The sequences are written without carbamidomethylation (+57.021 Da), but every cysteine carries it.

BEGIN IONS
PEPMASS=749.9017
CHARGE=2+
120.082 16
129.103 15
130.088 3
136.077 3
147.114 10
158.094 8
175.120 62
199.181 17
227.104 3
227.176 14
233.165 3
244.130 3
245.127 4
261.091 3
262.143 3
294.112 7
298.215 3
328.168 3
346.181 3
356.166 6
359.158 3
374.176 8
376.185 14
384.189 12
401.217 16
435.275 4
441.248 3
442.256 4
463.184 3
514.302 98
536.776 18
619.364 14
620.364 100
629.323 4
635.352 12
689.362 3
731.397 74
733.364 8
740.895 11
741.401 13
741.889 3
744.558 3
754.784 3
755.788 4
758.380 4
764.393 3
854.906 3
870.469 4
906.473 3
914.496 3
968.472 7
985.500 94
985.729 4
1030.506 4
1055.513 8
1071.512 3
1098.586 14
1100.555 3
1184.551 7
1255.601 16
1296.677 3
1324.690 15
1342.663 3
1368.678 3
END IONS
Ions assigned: 175.12 y(1) +R; 401.22 y(3) +PE; 514.30 y(4) +L; 629.32 y(5) +D; 758.38 y(6) +E; 536.78 y(9)²⁺ +SAR; 227.18 b(2) +IL; 298.22 b(3) +A; 870.47 b(8); 985.50 b(9) +D; 1098.59 b(10) +L; 1324.69 b(12) +PE; 158.09 y(1)-NH3; 384.19 y(3)-NH3; 1055.51 y(9)-NH3; 1184.55 y(10)-NH3; 1255.60 y(11)-NH3; 1368.68 y(12)-NH3; 968.47 b(9)-NH3; 199.18 a(2); 740.90 precursor-H2O²⁺; 227.10 int PE; 359.16 int AESA; 741.40 precursor-H2O²⁺ iso1
Candidates:
1. ILAESAREDLPER | medium, 70%
2. ILAEASREDLPER | very low, 30%
The order of two neighbouring residues is in doubt.
Precursor neutral mass: 1497.789 Da

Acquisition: Sample organism: Arabidopsis thaliana. Recorded for this sample: strain: Col-0; genotype: wild type; material: seedlings (cotyledons); treatment: lincomycin; time: 6 days after sowing; extract: soluble protein fraction. For digestion, trypsin was used. The measurements were made on Q Exactive.